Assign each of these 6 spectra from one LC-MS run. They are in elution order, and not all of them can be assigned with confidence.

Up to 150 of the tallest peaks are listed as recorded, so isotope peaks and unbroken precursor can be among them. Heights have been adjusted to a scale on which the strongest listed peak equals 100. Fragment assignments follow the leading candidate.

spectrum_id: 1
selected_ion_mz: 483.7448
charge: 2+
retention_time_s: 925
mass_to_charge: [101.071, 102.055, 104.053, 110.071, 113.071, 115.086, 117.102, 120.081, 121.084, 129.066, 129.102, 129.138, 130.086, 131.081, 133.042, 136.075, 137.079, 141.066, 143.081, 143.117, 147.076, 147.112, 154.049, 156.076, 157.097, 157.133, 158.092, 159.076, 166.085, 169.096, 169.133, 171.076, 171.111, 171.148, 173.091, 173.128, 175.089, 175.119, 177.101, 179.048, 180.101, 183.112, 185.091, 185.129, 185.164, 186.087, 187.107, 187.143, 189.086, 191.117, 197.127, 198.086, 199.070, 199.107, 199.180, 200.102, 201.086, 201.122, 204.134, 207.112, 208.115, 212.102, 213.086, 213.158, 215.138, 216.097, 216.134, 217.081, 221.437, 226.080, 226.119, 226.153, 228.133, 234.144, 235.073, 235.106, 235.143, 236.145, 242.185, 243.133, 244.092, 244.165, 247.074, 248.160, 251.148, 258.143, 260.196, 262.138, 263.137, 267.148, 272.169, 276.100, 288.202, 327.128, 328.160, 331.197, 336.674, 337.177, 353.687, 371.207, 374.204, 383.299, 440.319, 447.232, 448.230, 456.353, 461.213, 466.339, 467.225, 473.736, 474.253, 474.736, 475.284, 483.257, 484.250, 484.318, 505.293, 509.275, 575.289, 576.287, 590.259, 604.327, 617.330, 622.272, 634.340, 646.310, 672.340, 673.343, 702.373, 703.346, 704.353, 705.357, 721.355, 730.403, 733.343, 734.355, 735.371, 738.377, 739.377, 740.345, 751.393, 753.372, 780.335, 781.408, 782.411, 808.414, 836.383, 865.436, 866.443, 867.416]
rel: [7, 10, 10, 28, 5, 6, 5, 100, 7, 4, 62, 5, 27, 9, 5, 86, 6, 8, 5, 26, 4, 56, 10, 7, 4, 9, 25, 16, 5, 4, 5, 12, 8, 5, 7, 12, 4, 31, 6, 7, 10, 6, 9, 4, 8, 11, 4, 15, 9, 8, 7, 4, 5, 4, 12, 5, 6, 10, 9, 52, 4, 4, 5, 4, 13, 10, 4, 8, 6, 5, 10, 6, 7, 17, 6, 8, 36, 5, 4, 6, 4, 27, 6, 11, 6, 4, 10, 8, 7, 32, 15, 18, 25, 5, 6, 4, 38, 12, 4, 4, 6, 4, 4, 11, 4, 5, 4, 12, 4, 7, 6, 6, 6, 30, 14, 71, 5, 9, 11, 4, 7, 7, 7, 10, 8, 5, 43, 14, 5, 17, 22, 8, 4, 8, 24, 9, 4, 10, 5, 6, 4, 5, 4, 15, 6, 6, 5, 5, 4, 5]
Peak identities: y1 (147.112), y2 (234.144), y5 (475.284), y6 (604.327), y7 (751.393), y8 (808.414), y9 (865.436), b2 (159.076), b3 (216.097), b8 (733.343), y1-H2O (129.102), y1-NH3 (130.086), y2-H2O (216.134), b2-H2O (141.066), b3-H2O (198.086), a2 (131.081), a8 (705.357), int(GIS) (258.143), immonium E (102.055), immonium F (120.081), immonium F isotope (121.084), y9 isotope (866.443)
Matches:
1) TGGFEAGISK	probable
Monoisotopic mass: 965.4818 Da | Share of listed intensity explained: 22%

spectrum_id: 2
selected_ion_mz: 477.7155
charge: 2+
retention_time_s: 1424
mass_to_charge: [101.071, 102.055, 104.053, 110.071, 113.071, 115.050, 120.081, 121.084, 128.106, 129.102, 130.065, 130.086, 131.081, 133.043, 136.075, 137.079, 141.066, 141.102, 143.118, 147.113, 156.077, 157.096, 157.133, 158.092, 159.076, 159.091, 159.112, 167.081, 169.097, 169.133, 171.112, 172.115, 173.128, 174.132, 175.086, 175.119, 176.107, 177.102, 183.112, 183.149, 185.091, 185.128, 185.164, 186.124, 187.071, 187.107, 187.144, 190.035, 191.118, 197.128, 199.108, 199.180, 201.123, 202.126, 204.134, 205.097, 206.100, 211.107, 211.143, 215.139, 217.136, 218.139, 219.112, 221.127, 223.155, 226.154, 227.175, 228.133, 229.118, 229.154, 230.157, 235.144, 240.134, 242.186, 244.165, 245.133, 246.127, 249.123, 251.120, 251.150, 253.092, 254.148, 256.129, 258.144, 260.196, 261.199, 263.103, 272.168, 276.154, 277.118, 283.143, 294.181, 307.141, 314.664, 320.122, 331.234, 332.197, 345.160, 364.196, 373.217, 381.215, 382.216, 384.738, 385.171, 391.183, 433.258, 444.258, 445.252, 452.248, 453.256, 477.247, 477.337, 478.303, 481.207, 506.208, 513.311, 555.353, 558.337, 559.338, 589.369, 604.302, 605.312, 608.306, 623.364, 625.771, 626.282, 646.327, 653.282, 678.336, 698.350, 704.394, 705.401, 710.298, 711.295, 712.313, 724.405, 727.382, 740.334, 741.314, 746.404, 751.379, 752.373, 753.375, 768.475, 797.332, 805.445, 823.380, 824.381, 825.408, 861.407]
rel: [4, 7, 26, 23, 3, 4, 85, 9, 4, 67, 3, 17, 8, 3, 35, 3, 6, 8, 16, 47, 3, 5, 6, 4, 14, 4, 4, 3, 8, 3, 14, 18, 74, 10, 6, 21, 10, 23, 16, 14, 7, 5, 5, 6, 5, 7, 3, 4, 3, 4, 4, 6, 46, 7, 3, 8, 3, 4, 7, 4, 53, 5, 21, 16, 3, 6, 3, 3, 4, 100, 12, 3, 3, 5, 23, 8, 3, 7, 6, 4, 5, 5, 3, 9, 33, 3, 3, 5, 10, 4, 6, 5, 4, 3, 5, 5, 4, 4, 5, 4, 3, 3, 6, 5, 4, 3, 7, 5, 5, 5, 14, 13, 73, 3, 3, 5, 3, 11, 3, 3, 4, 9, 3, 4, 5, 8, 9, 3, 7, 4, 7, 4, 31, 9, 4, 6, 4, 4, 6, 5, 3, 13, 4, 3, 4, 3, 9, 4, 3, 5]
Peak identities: y1 (147.113), y2 (276.154), y3 (391.183), y4 (506.208), y5 (653.282), y6 (710.298), y7 (823.380), b2 (245.133), y1-H2O (129.102), y1-NH3 (130.086), y2-H2O (258.144), a2 (217.136), int(GFD) (320.122), immonium E (102.055), immonium M (104.053), immonium F (120.081), immonium F isotope (121.084), a2 isotope (218.139), y6 isotope (711.295), y7 isotope (824.381)
Matches:
1) MLGFDDEK	possible

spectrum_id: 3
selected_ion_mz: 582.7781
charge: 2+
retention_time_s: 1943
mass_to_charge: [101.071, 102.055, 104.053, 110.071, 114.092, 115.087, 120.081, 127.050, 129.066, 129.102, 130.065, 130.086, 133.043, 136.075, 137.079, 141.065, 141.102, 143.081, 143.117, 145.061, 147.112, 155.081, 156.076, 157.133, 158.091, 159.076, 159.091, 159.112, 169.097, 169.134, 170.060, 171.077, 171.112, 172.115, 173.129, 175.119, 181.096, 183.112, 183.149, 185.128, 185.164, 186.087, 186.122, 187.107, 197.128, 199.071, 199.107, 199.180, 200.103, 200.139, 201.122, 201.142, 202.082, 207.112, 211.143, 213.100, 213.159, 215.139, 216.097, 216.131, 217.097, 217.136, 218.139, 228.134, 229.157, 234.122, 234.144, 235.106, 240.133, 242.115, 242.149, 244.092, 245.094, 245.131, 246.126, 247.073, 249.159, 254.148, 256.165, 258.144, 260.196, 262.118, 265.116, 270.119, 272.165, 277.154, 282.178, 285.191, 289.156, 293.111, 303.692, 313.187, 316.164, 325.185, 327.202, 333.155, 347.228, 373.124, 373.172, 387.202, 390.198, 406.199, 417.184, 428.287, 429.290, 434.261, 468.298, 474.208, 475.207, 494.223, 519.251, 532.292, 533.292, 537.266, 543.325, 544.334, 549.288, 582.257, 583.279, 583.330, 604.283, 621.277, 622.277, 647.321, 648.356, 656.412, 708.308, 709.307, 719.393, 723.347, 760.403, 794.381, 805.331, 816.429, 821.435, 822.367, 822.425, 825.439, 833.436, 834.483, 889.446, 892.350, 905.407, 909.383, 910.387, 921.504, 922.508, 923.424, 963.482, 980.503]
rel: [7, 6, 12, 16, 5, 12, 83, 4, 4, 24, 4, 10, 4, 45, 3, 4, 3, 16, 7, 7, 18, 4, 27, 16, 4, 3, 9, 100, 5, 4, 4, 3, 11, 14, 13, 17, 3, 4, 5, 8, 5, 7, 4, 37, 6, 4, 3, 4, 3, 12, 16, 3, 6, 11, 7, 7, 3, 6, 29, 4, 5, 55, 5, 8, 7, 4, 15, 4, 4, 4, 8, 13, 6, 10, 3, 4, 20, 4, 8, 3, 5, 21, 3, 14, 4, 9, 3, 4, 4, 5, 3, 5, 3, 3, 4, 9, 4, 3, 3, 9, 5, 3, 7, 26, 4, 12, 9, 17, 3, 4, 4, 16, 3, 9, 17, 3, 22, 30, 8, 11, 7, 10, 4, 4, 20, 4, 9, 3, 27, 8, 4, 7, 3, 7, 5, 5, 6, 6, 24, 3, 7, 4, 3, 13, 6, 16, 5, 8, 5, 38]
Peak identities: y1 (156.076), y2 (213.100), y3 (270.119), y4 (417.184), y5 (474.208), y6 (621.277), y7 (708.308), y9 (909.383), b2 (143.081), b3 (256.165), y8-NH3 (805.331), y9-NH3 (892.350), b4-H2O (325.185), a2 (115.087), immonium H (110.071), immonium F (120.081), y5 isotope (475.207), y6 isotope (622.277), y7 isotope (709.307), y9 isotope (910.387)
Matches:
1) AALSNSFGFGGH	confident
Monoisotopic mass: 1163.5360 Da | Share of listed intensity explained: 18%

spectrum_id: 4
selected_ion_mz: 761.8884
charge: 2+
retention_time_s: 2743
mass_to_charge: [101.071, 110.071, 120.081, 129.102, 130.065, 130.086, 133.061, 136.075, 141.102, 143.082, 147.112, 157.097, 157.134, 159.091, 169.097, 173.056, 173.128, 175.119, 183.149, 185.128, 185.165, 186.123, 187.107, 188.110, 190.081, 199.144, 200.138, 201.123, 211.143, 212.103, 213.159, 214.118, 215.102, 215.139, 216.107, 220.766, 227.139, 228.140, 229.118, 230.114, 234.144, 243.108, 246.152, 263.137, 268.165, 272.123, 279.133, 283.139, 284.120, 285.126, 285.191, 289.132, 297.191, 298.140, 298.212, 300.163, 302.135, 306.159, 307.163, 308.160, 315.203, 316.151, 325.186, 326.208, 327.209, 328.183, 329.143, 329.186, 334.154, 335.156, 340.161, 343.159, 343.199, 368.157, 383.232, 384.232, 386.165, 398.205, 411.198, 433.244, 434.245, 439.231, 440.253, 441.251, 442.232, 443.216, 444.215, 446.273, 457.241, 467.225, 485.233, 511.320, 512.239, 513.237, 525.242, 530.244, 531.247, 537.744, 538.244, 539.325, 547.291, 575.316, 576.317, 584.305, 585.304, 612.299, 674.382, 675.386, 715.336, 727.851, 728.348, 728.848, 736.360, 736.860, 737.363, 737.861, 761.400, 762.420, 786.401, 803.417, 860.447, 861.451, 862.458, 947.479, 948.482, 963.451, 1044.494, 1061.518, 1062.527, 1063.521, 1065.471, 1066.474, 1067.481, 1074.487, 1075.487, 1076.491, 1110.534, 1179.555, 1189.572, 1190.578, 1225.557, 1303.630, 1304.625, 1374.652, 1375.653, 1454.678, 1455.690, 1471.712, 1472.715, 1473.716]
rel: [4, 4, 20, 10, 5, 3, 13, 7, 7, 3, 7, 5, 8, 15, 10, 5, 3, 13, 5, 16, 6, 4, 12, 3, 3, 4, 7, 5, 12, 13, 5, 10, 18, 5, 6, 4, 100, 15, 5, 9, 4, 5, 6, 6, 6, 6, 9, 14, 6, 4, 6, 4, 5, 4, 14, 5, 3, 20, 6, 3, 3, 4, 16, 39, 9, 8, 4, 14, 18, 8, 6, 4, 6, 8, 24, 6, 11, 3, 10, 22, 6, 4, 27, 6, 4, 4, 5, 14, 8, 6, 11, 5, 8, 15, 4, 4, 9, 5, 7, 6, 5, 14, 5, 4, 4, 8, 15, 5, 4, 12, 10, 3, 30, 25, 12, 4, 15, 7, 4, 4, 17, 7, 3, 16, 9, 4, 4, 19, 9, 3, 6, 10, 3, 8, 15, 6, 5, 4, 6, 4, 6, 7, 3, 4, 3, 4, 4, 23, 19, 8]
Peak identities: y1 (147.112), y2 (234.144), y8 (963.451), y9 (1110.534), y10 (1225.557), b2 (185.128), b3 (298.212), y1-H2O (129.102), y1-NH3 (130.086), a2 (157.134), immonium Q (101.071), immonium F (120.081)
Matches:
1) IALDFEQELETSK	possible

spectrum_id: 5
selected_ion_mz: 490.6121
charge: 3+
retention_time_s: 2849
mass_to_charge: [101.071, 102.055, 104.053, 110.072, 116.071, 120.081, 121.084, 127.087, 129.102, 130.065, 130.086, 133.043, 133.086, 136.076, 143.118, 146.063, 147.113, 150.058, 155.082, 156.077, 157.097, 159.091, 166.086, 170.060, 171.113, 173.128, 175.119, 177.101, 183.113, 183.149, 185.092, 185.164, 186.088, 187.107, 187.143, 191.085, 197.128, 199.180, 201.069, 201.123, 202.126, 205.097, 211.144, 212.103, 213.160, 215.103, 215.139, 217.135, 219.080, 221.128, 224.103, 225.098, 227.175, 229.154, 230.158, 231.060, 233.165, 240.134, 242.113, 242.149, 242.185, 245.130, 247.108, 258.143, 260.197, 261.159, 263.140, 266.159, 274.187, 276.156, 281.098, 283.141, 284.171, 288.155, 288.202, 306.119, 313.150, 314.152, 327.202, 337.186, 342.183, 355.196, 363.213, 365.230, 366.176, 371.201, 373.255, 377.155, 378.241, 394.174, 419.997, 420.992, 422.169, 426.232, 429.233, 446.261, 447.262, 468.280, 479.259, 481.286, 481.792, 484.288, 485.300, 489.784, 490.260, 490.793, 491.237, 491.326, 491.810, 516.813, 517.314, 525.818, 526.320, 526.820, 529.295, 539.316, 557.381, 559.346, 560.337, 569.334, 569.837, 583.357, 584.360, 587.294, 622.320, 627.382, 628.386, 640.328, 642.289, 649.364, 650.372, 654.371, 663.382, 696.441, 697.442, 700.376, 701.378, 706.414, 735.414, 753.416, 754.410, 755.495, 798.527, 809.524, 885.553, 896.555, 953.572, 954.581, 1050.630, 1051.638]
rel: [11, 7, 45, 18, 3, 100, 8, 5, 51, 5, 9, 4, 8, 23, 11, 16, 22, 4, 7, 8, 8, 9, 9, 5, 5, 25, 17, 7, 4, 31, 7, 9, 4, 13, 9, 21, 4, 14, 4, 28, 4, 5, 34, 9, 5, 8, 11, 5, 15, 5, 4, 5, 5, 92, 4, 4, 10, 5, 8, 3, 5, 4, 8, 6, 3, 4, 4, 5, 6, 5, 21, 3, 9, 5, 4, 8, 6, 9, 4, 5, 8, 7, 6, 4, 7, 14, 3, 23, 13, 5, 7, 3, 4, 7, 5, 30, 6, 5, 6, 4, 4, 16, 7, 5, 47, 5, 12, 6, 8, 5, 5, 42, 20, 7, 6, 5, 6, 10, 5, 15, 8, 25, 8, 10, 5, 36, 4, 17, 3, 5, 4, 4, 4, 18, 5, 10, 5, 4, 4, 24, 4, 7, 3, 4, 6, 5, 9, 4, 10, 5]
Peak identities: y1 (147.113), y2 (284.171), y3 (371.201), y4 (484.288), y5 (583.357), y6 (696.441), y7 (809.524), y8 (896.555), y9 (953.572), y10 (1050.630), y10++ (525.818), y11++ (569.334), b2 (219.080), y1-H2O (129.102), y1-NH3 (130.086), y2-H2O (266.159), y3-H2O++ (177.101), y10-H2O++ (516.813), b2-H2O (201.069), b3-H2O (314.152), b7-H2O (642.289), a2 (191.085), int(SPG-H2O) (224.103), int(GSL-H2O) (240.134), int(SPG) (242.113), int(GSL) (258.143), int(SLS) (288.155), int(LSPG) (355.196), int(PGSLI) (468.280), immonium M (104.053), immonium H (110.072), y10-H2O++ isotope (517.314), y10++ isotope (526.320), y10++ 2nd isotope (526.820), y11++ isotope (569.837), y5 isotope (584.360), y6 isotope (697.442), y9 isotope (954.581), y10 isotope (1051.638)
Matches:
1) MSLSPGSLIVLSHK at M+1	confident
Monoisotopic mass: 1467.8119 Da | Share of listed intensity explained: 30%

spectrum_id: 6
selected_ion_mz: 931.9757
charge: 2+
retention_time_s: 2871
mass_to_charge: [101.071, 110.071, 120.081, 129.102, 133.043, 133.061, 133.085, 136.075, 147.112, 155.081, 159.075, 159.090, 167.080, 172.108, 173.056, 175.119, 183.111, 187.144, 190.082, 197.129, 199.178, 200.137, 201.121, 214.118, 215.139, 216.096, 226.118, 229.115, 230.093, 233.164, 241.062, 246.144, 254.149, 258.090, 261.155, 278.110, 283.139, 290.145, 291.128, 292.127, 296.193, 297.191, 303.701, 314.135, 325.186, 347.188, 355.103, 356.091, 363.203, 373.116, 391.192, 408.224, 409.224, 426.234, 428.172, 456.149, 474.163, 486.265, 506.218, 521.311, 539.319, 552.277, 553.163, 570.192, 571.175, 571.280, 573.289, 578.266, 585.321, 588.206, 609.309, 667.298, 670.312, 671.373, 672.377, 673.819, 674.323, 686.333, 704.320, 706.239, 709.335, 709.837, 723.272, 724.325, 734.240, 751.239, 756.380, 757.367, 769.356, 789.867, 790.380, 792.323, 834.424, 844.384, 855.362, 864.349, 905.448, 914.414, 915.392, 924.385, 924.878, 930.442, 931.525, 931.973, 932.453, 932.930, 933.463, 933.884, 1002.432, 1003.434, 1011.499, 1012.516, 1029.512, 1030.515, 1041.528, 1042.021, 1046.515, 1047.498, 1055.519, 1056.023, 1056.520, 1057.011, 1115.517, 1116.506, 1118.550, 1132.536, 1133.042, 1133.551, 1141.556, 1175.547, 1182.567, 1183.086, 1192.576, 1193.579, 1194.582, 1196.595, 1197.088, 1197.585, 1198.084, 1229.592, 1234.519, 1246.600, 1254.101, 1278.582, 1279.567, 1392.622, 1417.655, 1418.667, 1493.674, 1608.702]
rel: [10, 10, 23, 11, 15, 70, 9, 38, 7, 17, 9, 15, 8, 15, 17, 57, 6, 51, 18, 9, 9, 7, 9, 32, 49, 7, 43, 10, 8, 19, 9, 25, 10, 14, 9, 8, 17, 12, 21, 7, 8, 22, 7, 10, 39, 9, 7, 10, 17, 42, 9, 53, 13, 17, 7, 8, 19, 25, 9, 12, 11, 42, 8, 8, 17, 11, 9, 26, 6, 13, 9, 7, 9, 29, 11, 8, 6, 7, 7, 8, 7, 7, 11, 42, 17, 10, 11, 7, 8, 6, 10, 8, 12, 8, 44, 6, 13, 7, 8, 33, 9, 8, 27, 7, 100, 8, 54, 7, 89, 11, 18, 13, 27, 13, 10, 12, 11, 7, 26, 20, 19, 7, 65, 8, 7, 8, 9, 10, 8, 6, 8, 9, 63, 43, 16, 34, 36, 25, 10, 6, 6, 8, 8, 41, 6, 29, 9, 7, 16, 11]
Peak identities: y1 (133.061), y2 (246.144), y3 (347.188), y7 (671.373), y8 (834.424), b2 (261.155), b5 (609.309), b6 (756.380), b9 (1029.512), b10 (1192.576), b12++ (673.819), b13++ (709.335), y2-NH3 (229.115), b9-H2O (1011.499), b10-NH3 (1175.547), a2 (233.164), precursor++ (931.973), immonium H (110.071), immonium F (120.081), immonium Y (136.075), y7 isotope (672.377), b12++ isotope (674.323), b13++ isotope (709.837), b9 isotope (1030.515), b10 isotope (1193.579), b10 2nd isotope (1194.582)
Matches:
1) FLPNHFSSVYPGAVTIN	confident
Monoisotopic mass: 1861.9363 Da | Share of listed intensity explained: 19%

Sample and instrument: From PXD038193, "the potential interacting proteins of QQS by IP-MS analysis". In terms of species, the sample is from Arabidopsis thaliana. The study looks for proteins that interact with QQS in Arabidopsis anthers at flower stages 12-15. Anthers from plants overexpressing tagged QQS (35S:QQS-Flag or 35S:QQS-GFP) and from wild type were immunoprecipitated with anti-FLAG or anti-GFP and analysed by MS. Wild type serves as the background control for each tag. Sample conditions: material: anthers; time: flower stage 12-15; genotype: wild type; extract: anti-FLAG immunoprecipitation. Digestion protease: trypsin. How were the spectra acquired? On LTQ, using HCD.